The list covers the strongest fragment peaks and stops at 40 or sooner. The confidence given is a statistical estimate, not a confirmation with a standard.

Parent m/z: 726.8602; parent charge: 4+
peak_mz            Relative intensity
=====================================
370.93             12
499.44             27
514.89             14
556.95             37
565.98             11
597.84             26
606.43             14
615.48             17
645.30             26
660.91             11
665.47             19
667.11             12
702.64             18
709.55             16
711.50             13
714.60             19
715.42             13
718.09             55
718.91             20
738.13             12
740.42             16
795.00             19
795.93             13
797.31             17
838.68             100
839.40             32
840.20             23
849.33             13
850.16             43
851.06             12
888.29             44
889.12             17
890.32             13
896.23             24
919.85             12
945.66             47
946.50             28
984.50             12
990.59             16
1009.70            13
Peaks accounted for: 514.89 is y9++, 702.64 is y12++, 738.13 is y13++, 795.00 is y14++, 838.68 is y15++, 945.66 is y17++, 1009.70 is y18++, 565.98 is b9++, 615.48 is b10++, 740.42 is b6-H2O+, 888.29 is y16++ or y23+++
Candidate: ELHHLQEQN(deam)VSNAFLDKGEFYIGSK
Assignment confidence: toss-up
Could also be: ELHHLQEQ(deam)NVSNAFLDKGEFYIGSK [long shot]; ELHHLQEQNVSN(deam)AFLDKGEFYIGSK [long shot]; ELHHLQ(deam)EQNVSNAFLDKGEFYIGSK [long shot]
The fragments leave the site open.
From protein: Ceruloplasmin (CP, P00450); Taxon: Homo sapiens; Measured neutral mass: 2903.412 Da

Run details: Material from Homo sapiens was analysed. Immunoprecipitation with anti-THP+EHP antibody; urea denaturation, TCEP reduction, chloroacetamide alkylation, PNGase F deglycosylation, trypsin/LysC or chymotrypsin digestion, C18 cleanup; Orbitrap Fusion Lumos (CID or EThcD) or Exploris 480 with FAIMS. The proteins underwent trypsin digestion. The fragments were produced by CID. Low-resolution MS/MS; allow 0.5 m/z on fragment masses.